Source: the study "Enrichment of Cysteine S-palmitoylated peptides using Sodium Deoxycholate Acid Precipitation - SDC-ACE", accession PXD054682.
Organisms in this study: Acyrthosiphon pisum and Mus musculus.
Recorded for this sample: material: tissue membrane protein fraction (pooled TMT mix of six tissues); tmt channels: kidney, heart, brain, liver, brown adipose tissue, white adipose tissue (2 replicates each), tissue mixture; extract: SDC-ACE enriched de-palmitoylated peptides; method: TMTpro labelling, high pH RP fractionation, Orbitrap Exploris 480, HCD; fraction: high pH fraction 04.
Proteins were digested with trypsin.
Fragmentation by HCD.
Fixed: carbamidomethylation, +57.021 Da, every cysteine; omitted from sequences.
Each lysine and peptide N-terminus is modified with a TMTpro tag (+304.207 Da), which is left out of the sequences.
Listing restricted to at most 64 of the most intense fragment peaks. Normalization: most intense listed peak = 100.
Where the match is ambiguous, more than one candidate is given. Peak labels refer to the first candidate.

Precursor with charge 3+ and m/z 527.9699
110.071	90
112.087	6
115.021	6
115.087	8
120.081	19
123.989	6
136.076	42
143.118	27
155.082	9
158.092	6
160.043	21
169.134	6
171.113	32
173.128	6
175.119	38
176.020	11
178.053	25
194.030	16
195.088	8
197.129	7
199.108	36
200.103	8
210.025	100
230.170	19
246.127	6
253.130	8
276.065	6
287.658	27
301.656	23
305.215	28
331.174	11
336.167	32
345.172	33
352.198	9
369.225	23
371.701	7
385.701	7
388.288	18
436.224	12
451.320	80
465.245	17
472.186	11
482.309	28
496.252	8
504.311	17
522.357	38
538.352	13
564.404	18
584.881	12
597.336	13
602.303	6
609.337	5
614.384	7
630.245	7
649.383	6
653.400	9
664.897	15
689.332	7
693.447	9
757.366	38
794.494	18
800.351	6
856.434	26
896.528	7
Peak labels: 451.32: y1, 564.40: y2, 693.45: y3, 794.49: y4, 465.25: b1, 602.30: b2, 301.66: b2++, 689.33: b3, 345.17: b3++, 336.17: b3-H2O++, 385.70: b4-H2O++, 436.22: b5-H2O++, 110.07: Imm-H, 305.22: intact tag
Rank 1: CHSVTELK (almost certain)
PTMs: only the fixed ones
Elemental formula: C56[13C]14H118N14[15N]4O20S
Intensity explained: 31%
Bonds covered: 7 of 7
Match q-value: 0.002
From protein: Dihydropyrimidine dehydrogenase [NADP(+)] (Dpyd, Q8CHR6)